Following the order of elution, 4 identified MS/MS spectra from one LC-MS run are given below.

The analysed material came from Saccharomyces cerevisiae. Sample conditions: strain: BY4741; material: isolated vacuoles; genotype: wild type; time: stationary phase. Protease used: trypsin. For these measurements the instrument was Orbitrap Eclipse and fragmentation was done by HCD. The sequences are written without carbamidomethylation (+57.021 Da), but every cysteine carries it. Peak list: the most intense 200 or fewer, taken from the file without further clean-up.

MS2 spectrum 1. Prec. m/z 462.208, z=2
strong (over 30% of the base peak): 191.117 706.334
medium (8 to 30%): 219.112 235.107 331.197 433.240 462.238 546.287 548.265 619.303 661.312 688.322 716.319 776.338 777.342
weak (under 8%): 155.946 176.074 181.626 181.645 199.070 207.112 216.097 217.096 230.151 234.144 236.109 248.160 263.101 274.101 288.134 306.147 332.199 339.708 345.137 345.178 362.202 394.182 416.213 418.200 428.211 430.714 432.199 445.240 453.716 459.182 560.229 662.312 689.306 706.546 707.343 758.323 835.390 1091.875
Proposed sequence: FDDTNPSK [almost certain]
Modified residues: none
Bonds covered: 6 of 7
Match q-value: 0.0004
Measured neutral mass: 922.401 Da
Order not fixed by the main ion series: S7-K8
Assignments: 234.144 y2, 331.197 y3, 445.240 y4, 546.287 y5, 661.312 y6, 776.338 y7, 263.101 b2, 428.211 y4-NH3, 758.323 y7-H2O, 235.107 a2, 236.109 a2 iso1, 332.199 y3 iso1, 662.312 y6 iso1, 777.342 y7 iso1

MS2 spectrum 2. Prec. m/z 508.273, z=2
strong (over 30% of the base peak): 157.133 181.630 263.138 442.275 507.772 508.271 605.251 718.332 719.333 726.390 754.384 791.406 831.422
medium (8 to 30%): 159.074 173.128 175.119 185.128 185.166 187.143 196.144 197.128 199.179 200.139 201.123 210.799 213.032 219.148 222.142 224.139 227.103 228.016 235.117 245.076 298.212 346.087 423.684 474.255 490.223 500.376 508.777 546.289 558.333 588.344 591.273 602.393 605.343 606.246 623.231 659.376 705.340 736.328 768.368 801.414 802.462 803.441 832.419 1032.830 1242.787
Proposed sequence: ALIIDEADR [almost certain]
Modified residues: none
Bonds covered: 6 of 8
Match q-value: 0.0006
Measured neutral mass: 1014.531 Da
Order not fixed by the main ion series: A1-L2, E6-A7
Assignments: 175.119 y1, 490.223 y4, 605.251 y5, 718.332 y6, 831.422 y7, 185.128 b2, 298.212 b3, 726.390 b7, 157.133 a2, 508.271 prec++, 508.777 prec++ iso1, 719.333 y6 iso1, 832.419 y7 iso1

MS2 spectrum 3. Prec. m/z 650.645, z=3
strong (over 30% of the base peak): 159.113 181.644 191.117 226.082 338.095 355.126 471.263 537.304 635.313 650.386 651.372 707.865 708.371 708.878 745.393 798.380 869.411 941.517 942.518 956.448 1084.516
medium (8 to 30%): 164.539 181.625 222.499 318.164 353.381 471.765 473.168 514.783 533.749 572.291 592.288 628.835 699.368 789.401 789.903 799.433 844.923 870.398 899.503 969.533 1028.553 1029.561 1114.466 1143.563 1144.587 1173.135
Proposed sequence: ENEYGTLDSPGHLYQVK [highly likely]
Modified residues: none
Bonds covered: 7 of 16
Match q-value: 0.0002
Measured neutral mass: 1948.913 Da
Order not fixed by the main ion series: E1-E3, G5-T6, P10-L13, Y14-K17
Assignments: 537.304 y4, 941.517 y8, 471.263 y8++, 1028.553 y9, 514.783 y9++, 1143.563 y10, 572.291 y10++, 628.835 y11++, 707.865 y13++, 789.401 y14++, 844.923 y15-H2O++, 226.082 b2-H2O, 355.126 b3-H2O, 471.765 y8++ iso1, 708.371 y13++ iso1, 708.878 y13++ iso2, 789.903 y14++ iso1, 942.518 y8 iso1, 1029.561 y9 iso1

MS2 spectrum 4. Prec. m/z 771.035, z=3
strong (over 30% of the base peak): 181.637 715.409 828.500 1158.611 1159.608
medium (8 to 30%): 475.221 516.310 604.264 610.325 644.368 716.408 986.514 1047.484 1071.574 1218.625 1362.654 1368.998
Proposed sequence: EEFPYVDCISNELAQDLIR [highly likely]
Modified residues: only the fixed ones
Bonds covered: 6 of 18
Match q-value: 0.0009
Measured neutral mass: 2310.083 Da
Order not fixed by the main ion series: E1-I9, N11-E12, D16-R19
Assignments: 516.310 y4, 644.368 y5, 715.409 y6, 828.500 y7, 1071.574 y9, 1158.611 y10, 475.221 PYVD internal, 716.408 y6 iso1, 1159.608 y10 iso1